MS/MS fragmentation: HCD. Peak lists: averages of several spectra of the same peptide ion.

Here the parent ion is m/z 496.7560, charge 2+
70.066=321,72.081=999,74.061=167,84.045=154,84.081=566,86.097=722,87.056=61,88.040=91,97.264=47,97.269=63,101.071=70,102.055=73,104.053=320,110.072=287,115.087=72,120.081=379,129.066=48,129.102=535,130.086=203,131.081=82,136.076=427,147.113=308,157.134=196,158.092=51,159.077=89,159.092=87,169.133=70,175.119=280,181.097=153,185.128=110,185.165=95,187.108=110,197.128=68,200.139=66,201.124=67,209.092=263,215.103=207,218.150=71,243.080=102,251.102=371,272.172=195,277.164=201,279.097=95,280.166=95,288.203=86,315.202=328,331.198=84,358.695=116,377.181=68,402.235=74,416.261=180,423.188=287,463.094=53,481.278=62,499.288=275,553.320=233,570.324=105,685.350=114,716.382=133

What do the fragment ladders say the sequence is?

A precursor at m/z 496.7560 with charge 2+ means a neutral mass of 991.497 Da.

y ladder (C-terminus first), start = water + proton (19.018):
y1 147.113: +128.095 = K
y2 218.150: +71.037 = A
y3 315.202: +97.052 = P
y4 402.235: +87.033 = S
y5 499.288: +97.053 = P
y6 570.324: +71.036 = A
y7 685.350: +115.026 = D
Final y -> MH+: 307.15 = an open gap

b ladder as read from the N-terminus, with a proton (1.007) as the base:
b2 209.092: +208.085 = a gap, perhaps A + H
b4 423.188: +214.096 = a gap, perhaps D + V

Between the cleavages of b 209.092 and y 685.350, by the precursor mass: 99.07 = V

These steps get as far as [208.085 Da]VDAPSPAK, leaving the gaps open.

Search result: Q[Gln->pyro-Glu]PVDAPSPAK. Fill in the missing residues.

Gap 208.085 -> Q[Gln->pyro-Glu]P (208.085)
Whole peptide: calculated 991.497 Da, measured 991.497.

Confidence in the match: 0.99
Fragment annotation: y1 = 147.11 | y2 = 218.15 | y3 = 315.20 | y4 = 402.24 | y5 = 499.29 | y6 = 570.32 | y7 = 685.35 | b2 = 209.09 | b4 = 423.19 | y1-H2O = 129.10 | y1-NH3 = 130.09 | y2-H2O = 200.14 | y2-NH3 = 201.12 | y5-H2O = 481.28 | a1 = 84.05 | a2 = 181.10 | a3 = 280.17 | P immonium = 70.07 | V immonium = 72.08 | K-NH3 immonium = 84.08 | D immonium = 88.04